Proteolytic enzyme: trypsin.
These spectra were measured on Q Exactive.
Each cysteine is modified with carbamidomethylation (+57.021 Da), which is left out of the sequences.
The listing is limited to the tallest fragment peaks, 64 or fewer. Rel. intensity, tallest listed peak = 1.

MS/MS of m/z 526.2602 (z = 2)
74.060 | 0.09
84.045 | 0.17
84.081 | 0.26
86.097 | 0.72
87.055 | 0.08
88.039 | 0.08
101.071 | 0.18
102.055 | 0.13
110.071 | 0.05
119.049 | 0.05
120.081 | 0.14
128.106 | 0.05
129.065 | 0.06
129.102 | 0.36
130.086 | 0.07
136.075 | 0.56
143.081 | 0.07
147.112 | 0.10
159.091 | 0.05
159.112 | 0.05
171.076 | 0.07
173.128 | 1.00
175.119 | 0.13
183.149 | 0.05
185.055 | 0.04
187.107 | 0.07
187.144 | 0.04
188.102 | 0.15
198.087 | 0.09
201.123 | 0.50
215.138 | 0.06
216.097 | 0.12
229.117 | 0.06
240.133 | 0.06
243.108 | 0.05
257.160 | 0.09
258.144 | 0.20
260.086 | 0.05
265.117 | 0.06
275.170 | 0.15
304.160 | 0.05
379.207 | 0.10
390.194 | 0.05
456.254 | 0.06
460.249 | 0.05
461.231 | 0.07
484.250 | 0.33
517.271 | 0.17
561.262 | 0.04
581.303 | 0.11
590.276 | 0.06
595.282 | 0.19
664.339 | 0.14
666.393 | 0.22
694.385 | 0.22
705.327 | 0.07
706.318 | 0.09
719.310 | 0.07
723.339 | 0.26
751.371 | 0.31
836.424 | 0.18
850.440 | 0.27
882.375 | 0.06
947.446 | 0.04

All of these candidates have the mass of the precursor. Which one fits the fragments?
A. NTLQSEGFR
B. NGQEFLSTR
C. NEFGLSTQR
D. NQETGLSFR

Which one? A, NTLQSEGFR. How many b and y ions does each candidate match? 6 for A, 1 for B, 2 for C and 2 for D.

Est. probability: 99%
Peaks accounted for: 74.060 [imm. T], 84.045 [imm. E-H2O], 86.097 [imm. L/I], 87.055 [a1], 101.071 [imm. Q], 102.055 [imm. E], 120.081 [imm. F], 175.119 [y1], 188.102 [a2], 198.087 [b2-H2O], 216.097 [b2], 379.207 [y3], 595.282 [y5], 705.327 [y6-H2O], 706.318 [y6-NH3], 723.339 [y6], 836.424 [y7]